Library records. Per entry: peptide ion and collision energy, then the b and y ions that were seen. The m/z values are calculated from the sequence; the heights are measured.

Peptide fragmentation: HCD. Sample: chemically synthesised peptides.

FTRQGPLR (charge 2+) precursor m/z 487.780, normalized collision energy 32
175.1190	100	y1
295.6559	7	b5 2+
344.1823	3	b6 2+
385.2558	7	y3
405.2245	4	b3
442.2773	11	y4
533.2831	16	b4
570.3358	10	y5
590.3045	70	b5
687.3573	5	b6
800.4413	38	b7

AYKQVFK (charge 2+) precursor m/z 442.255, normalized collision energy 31
147.1128	54	y1
235.1077	14	b2
294.1812	54	y2
325.2052	21	y5 2+
363.2027	6	b3
393.2496	30	y3
406.7369	46	y6 2+
491.2613	20	b4
521.3082	46	y4
590.3297	18	b5
649.4032	100	y5
737.3981	5	b6
812.4665	15	y6

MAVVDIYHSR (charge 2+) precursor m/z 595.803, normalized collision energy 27
175.1190	6	y1
203.0849	93	b2
262.1510	11	y2
302.1533	72	b3
338.1823	2	y5 2+
395.6957	6	y6 2+
399.2099	16	y3
401.2217	7	b4
445.2299	29	y7 2+
494.7642	56	y8 2+
516.2487	10	b5
530.2827	26	y9 2+
562.2732	43	y4
629.3327	4	b6
675.3573	35	y5
790.3842	100	y6
889.4526	100	y7
929.4550	3	b8
988.5211	39	y8
1059.5582	15	y9

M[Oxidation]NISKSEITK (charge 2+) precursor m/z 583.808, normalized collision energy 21
147.1128	29	y1
248.1605	45	y2
262.0856	61	b2
361.2445	19	y3
375.1697	61	b3
462.2017	13	b4
490.2871	6	y4
510.2902	7	y9 2+
510.7552	14	b9 2+
577.3192	28	y5
590.2966	5	b5
705.4141	17	y6
792.4462	100	y7
806.3713	18	b7
905.5302	30	y8
919.4553	36	b8
1020.5031	27	b9

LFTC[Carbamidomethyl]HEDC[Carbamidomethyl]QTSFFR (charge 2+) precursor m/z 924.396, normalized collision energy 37
175.1190	49	y1
261.1598	59	b2
322.1874	18	y2
362.2074	14	b3
469.2558	14	y3
556.2878	28	y4
657.3355	25	y5
659.2970	7	b5
663.7802	41	y10 2+
743.7955	10	y11 2+
785.3940	15	y6
788.3396	6	b6
794.3194	5	y12 2+
867.8536	4	y13 2+
903.3665	7	b7
945.4247	90	y7
1060.4517	83	y8
1189.4943	100	y9
1326.5531	43	y10
1486.5839	14	y11
1587.6315	9	y12

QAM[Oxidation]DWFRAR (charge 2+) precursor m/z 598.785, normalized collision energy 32
175.1190	26	y1
200.1030	10	b2
246.1561	10	y2
347.1384	3	b3
368.2061	100	y5 2+
402.2572	2	y3
425.7196	7	y6 2+
462.1653	3	b4
499.2373	3	y7 2+
534.7558	4	y8 2+
735.4049	22	y5
850.4318	5	y6
951.4141	2	b7
1022.4512	2	b8

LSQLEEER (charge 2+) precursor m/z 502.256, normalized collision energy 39
175.1190	55	y1
201.1234	14	b2
304.1616	65	y2
329.1819	9	b3
433.2041	43	y3
562.2467	77	y4
675.3308	100	y5
803.3893	35	y6
890.4214	74	y7

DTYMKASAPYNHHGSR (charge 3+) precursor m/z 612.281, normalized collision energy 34
175.1190	69	y1
217.0819	35	b2
228.6193	16	y4 2+
262.1510	5	y2
297.1488	27	y5 2+
319.1725	45	y3
354.1702	18	y6 2+
380.1452	35	b3
435.7019	7	y7 2+
456.2314	80	y4
483.2235	5	b9 2+
484.2283	100	y8 2+
519.7468	22	y9 2+
563.2629	31	y10 2+
593.2903	35	y5
598.7814	64	y11 2+
662.8289	49	y12 2+
690.3061	5	b12 2+
707.3332	35	y6
710.3178	11	b6
728.3491	29	y13 2+
787.3463	11	b14 2+
809.8808	5	y14 2+
868.3869	16	b8
870.3965	16	y7
967.4493	44	y8
1038.4865	7	y9
1125.5184	7	y10
1196.5555	7	y11

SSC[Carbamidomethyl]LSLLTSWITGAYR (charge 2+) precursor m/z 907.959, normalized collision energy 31
175.1190	7	y1
335.1020	28	b3
338.1823	8	y2
448.1860	7	b4
466.2408	14	y4
535.2181	5	b5
567.2885	29	y5
648.3021	9	b6
680.3726	22	y6
761.3862	7	b7
862.4339	5	b8
866.4519	29	y7
953.4839	46	y8
1054.5316	100	y9
1167.6157	72	y10
1280.6997	31	y11
1367.7318	48	y12
1480.8158	10	y13